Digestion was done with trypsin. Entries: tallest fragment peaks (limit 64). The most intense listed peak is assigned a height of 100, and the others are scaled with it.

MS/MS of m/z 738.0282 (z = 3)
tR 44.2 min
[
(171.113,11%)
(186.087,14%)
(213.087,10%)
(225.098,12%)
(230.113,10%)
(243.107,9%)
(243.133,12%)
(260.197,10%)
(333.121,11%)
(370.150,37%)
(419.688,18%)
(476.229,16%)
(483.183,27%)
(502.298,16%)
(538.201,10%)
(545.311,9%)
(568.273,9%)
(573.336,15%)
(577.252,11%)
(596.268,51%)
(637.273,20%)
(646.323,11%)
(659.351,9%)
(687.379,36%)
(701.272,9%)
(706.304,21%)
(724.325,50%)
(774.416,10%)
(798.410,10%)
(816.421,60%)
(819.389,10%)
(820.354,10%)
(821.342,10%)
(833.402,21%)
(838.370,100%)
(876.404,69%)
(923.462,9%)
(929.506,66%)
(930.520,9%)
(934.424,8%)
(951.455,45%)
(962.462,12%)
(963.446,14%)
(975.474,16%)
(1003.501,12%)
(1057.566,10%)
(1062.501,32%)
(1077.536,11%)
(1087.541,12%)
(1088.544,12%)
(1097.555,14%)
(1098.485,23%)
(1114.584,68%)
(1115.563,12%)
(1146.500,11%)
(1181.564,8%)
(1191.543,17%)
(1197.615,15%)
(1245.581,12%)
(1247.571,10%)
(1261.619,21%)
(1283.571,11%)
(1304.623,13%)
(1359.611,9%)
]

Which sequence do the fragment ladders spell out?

The precursor sits at m/z 738.0282 with charge 3+, so the neutral mass is 2211.063 Da.

From a start of water plus a proton (19.018), the y ions read from the C-terminal end:
y2 260.197: +241.179 = a gap that fits K + L/I (order open)
y4 502.298: +242.101 = a gap that fits N + Q (order open)
y5 573.336: +71.038 = A
y6 687.379: +114.043 = N
y7 816.421: +129.042 = E
y8 929.506: +113.085 = L/I
y9 1057.566: +128.060 = Q
y10 1114.584: +57.018 = G
y11 1261.619: +147.035 = M(+15.99)
Remaining mass between the last y ion and MH+: 950.45 = a gap that this step does not resolve

b ladder as read from the N-terminus, with a proton (1.007) as the base:
b2 225.098: +224.091 = a gap that fits H + S (order open)
b4 483.183: +258.085 = a mass that would fit E + E
b5 596.268: +113.085 = L/I
b6 724.325: +128.057 = Q
b7 838.370: +114.045 = N
b8 951.455: +113.085 = L/I
b9 1098.485: +147.030 = M(+15.99)
b11 1283.571: +185.086 = a gap that fits A + N, or G + Q (order open)

Sequence with mass gaps: [224.091 Da][258.085 Da]LQNLM[+15.9949]GQLENA[242.101 Da][241.179 Da]. Leu and Ile weigh the same, so both are written L.

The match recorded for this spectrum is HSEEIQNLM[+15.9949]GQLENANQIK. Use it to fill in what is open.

Gap 224.091 -> HS (224.091)
Gap 258.085 -> EE (258.085)
Gap 242.101 -> NQ (242.102)
Gap 241.179 -> IK (241.179)
Whole peptide: calculated 2211.059 Da, measured 2211.063.

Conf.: confident, 99%
Interpreted peaks: b7 838.370, y10 1114.584, y8 929.506, y7 816.421, b5 596.268, b6 724.325, b8 951.455, y6 687.379, b4 483.183, b9 1098.485, y11 1261.619, b7++ 419.688, b8++ 476.229, y4 502.298, y5 573.336, y11-CH4SO 1197.615, internal-GQ 186.087, y10-NH3 1097.555, internal-EI 243.133, b2 225.098, internal-M[+15.9949]GQ 333.121, b11 1283.571, y9 1057.566, y2 260.197, b7-H2O 820.354, y7-H2O 798.410, b7-NH3 821.342, a8 923.462, a5 568.273, internal-QN 243.107, b8-NH3 934.424
Likely co-fragmented peptide: AVLESVGIEADSER, charge 2, m/z 737.87; its peaks: b2 171.113, y6 706.304, y7 819.389, y8 876.404, y9 975.474, y10 1062.501, y11 1191.543